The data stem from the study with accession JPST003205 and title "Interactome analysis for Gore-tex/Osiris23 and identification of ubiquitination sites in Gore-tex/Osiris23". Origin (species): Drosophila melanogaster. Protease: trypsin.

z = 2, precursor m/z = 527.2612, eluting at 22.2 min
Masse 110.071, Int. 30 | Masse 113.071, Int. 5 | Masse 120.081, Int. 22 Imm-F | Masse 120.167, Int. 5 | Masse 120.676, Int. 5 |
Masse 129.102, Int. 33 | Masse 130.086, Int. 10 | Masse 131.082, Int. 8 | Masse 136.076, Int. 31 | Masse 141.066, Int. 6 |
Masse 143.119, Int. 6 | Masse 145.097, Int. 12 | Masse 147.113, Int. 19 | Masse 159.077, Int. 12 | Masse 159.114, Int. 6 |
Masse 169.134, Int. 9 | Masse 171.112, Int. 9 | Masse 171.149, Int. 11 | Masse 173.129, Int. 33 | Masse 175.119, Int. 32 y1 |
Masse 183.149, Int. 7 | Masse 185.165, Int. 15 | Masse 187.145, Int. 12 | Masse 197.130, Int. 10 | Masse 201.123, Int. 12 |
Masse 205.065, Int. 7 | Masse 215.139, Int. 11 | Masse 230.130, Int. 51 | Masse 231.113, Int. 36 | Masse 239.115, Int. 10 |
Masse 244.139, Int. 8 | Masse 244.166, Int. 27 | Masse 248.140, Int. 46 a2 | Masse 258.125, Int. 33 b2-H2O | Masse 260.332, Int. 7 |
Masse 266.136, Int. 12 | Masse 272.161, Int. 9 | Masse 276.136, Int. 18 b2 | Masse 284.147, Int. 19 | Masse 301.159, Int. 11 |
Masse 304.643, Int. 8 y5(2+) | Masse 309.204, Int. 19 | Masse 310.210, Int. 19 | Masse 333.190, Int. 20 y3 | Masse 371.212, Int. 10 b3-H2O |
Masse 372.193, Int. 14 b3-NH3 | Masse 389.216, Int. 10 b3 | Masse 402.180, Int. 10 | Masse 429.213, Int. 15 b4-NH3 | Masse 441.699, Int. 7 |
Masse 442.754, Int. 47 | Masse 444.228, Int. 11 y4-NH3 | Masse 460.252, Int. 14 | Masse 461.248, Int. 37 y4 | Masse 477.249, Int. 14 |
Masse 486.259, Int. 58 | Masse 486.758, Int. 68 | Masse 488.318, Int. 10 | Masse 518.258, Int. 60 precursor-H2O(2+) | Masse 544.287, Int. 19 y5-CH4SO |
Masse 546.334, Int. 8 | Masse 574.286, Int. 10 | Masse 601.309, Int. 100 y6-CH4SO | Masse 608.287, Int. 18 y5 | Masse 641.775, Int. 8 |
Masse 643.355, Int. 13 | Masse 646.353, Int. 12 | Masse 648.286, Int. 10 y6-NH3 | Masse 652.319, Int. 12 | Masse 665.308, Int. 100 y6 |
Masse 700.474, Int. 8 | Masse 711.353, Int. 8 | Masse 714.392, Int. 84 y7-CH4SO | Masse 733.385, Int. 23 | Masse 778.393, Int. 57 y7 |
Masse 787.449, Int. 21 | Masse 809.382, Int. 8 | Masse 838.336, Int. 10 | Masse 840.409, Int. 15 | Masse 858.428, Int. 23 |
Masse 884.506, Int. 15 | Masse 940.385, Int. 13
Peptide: QFLGM(ox)QSAR
Probability: 0.99
PTMs: oxidation on M5
Calculated mass: 1052.5073 Da
Error: +0.5 ppm
Matched intensity: 42%
Backbone bonds with an ion: 6 of 8
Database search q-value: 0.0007
Taxon: Drosophila melanogaster
Measured neutral mass: 1052.508 Da
Order not shown by the fragments: Q1-F2, S7-A8